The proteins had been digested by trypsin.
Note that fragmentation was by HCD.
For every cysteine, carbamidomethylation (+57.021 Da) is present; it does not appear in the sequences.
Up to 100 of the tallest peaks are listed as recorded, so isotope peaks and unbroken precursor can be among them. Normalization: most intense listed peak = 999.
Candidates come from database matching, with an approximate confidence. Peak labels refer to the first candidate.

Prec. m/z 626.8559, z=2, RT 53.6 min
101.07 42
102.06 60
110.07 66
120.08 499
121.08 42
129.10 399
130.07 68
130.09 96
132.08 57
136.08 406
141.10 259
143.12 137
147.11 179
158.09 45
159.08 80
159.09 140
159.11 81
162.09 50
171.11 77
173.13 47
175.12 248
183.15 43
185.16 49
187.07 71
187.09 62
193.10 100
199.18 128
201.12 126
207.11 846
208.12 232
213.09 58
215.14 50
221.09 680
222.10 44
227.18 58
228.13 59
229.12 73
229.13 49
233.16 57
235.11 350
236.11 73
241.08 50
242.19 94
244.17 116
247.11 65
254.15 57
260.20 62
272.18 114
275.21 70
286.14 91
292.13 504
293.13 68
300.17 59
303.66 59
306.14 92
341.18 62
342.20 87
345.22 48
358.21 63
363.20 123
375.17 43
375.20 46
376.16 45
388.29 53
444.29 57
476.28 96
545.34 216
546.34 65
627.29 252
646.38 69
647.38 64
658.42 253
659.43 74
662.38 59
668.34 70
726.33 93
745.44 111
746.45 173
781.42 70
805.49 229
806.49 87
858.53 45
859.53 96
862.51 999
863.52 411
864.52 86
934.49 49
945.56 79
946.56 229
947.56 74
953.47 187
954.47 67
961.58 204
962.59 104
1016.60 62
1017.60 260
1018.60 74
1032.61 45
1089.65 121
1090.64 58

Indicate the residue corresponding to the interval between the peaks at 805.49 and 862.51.
The gap equals 57.02 and corresponds to glycine (G), which has a residue mass of 57.02.

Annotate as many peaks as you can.
120.08 imm F, 121.08 imm F M+1, 136.08 imm Y, 158.09 y_1-17, 175.12 y_1, 193.10 a_2, 221.09 b_2, 222.10 b_2 M+1, 228.13 internal-GAV, 229.13 y_2-17, 292.13 b_3, 293.13 b_3 M+1, 345.22 y_3, 375.20 internal-AVGF, 444.29 y_4, 545.34 y_5, 546.34 y_5 M+1, 658.42 y_6, 659.43 y_6 M+1, 805.49 y_7, 806.49 y_7 M+1, 862.51 y_8, 863.52 y_8 M+1, 864.52 y_8 M+2, 961.58 y_9, 962.59 y_9 M+1, 1032.61 y_10, 1089.65 y_11

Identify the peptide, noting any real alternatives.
{"YGAVGFITVVAR": 0.99}
Further peaks fit a co-eluting peptide: IGLADYALESGGASVISTR (3+), giving 171.11 b_2, 363.20 y_3, 476.28 y_4, 662.38 y_6, 934.49 y_10